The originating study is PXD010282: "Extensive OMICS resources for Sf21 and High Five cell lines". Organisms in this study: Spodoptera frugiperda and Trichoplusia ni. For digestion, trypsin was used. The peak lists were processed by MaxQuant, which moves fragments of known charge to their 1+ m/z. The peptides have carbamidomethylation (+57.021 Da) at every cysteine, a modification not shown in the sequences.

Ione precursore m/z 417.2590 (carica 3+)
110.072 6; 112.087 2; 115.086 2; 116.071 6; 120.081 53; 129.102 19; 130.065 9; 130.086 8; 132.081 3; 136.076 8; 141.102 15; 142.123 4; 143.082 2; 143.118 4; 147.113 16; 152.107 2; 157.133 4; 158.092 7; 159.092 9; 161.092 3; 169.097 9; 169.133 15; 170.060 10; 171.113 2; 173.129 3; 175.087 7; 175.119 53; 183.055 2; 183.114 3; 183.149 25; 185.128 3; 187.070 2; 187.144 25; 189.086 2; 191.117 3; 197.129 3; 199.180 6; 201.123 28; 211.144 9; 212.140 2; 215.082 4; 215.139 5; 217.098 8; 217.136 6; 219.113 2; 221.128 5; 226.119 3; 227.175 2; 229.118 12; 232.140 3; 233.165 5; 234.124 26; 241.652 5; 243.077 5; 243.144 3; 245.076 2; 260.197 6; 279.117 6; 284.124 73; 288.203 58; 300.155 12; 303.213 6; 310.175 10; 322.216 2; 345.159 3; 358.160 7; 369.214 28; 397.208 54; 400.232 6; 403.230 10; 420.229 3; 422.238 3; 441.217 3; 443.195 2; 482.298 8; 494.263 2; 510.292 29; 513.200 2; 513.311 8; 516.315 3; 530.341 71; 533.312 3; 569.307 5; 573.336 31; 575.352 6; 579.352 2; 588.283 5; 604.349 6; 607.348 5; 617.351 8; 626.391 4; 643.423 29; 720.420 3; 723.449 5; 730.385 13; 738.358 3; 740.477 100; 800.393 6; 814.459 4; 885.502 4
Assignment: PADLIPILNKR
Confidence: secure, 99%
Also possible: none
Elemental formula: C57H100N16O15
Bonds covered: 8 of 10
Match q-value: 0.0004
Labelled peaks:
| m/z | ion |
|---|---|
| 112.087 | imm R-NH3 |
| 141.102 | a2 |
| 158.092 | y1-NH3 |
| 169.097 | b2 |
| 175.119 | y1 |
| 183.149 | internal IP-CO |
| 187.070 | internal AD |
| 199.180 | internal LI-CO |
| 201.123 | internal DL-CO |
| 211.144 | internal IP |
| 227.175 | internal LI |
| 229.118 | internal DL |
| 243.144 | internal NK |
| 284.124 | b3 |
| 300.155 | internal ADL |
| 303.213 | y2 |
| 322.216 | y5++ |
| 369.214 | a4 |
| 397.208 | b4 |
| 400.232 | y3-NH3 |
| 482.298 | a5 |
| 510.292 | b5 |
| 513.311 | y4-NH3 |
| 530.341 | y4 |
| 579.352 | a6 |
| 607.348 | b6 |
| 643.423 | y5 |
| 723.449 | y6-NH3 |
| 740.477 | y6 |